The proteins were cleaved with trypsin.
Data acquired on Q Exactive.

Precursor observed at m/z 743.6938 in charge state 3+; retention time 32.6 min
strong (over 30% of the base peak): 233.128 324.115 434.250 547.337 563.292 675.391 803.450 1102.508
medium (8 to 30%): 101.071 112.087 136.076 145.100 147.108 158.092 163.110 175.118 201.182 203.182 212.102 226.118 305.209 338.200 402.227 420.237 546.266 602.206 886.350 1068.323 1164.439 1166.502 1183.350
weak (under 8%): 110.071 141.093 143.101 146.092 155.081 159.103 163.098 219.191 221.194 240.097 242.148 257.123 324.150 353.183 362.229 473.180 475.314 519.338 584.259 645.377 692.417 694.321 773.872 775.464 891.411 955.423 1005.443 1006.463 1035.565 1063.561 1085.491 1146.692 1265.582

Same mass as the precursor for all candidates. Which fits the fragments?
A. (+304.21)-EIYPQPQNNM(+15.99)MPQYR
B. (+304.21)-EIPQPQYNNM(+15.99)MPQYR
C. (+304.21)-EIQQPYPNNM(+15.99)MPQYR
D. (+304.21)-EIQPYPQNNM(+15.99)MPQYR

Result: C, (+304.21)-EIQQPYPNNM(+15.99)MPQYR. Count the b and y ions that match: 6 for A, 6 for B, 10 for C and 7 for D.

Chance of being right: 0.85
Other candidates: (+304.21)-EIQQPYPNNMM(+15.99)PQYR | 0.10
Annotation (top candidate): 175.118 -> y1, 563.292 -> y4, 694.321 -> y5, 955.423 -> y7, 1166.502 -> y9, 434.250 -> b1, 547.337 -> b2, 675.391 -> b3, 803.450 -> b4, 1063.561 -> b6, 158.092 -> y1-NH3, 546.266 -> y4-NH3, 891.411 -> y7-CH4SO, 1102.508 -> y9-CH4SO, 519.338 -> a2, 1035.565 -> a6, 473.180 -> int. PNNM(+15.99), 101.071 -> imm(Q), 112.087 -> imm(R-NH3), 136.076 -> imm(Y), 305.209 -> intact tag